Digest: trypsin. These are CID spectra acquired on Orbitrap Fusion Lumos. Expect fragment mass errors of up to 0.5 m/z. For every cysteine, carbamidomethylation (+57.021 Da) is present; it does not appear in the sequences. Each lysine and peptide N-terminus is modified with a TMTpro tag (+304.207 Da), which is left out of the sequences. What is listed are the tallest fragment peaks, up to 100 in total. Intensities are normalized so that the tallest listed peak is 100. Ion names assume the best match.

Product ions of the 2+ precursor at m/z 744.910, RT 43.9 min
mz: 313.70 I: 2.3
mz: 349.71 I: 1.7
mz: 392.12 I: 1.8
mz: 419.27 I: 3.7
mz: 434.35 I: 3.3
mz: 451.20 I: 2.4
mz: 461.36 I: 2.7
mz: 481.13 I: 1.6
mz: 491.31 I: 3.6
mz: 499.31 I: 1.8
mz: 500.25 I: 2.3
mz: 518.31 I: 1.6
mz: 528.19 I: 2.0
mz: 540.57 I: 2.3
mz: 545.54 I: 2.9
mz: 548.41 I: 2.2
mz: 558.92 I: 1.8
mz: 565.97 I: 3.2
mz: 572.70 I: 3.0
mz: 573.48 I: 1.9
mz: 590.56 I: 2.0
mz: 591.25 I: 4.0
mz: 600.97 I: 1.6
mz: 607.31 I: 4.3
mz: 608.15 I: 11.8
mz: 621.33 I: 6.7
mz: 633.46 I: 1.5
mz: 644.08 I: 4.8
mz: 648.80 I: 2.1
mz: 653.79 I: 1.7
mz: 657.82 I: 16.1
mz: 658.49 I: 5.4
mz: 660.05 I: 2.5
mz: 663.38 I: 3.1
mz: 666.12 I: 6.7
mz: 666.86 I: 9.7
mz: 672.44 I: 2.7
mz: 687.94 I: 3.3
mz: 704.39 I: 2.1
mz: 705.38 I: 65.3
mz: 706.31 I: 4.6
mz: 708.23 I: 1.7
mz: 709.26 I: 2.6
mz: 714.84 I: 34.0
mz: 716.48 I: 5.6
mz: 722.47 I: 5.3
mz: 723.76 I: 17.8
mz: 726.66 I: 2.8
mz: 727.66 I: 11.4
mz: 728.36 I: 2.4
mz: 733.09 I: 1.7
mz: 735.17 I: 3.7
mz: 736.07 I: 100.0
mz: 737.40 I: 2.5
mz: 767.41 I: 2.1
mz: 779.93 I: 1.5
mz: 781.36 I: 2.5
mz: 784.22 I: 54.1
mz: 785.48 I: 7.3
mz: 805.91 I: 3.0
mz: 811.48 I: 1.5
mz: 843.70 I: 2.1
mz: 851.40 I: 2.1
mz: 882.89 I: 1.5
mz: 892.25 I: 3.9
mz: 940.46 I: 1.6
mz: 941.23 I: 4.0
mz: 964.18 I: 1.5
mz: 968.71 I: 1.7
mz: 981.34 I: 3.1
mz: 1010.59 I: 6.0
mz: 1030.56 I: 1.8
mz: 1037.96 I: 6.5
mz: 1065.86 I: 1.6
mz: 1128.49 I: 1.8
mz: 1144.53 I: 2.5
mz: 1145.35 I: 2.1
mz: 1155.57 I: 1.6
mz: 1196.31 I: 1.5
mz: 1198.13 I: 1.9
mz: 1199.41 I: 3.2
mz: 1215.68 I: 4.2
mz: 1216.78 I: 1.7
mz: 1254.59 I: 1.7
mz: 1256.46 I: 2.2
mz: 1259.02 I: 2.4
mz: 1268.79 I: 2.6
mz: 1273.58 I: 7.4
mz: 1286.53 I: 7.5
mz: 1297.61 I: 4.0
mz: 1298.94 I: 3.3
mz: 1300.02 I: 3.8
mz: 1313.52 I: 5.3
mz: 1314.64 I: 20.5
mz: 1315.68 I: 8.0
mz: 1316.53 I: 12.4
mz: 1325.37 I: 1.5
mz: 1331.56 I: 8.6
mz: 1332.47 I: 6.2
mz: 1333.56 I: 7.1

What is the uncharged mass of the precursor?
Result 1487.805 Da; calc: (m/z − 1.00728) × 2.

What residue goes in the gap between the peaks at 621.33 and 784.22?
A residue mass of 163.06, that of tyrosine (Y), matches the observed gap of 162.89.

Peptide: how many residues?
Length: 9 residues.

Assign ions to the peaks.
{"621.33": "y5", "784.22": "y6", "461.36": "b1", "705.38": "b3", "981.34": "b5", "1144.53": "b6", "1215.68": "b7", "608.15": "b7^2+", "1314.64": "b8", "657.82": "b8^2+", "767.41": "y6-NH3", "851.40": "b4-NH3", "1297.61": "b8-NH3", "736.07": "prec-H2O^2+", "706.31": "b3 isotope", "1145.35": "b6 isotope", "1216.78": "b7 isotope", "1315.68": "b8 isotope"}

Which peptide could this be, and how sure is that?
* REDYLYAVR 99%

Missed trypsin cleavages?
n = 1; after R1.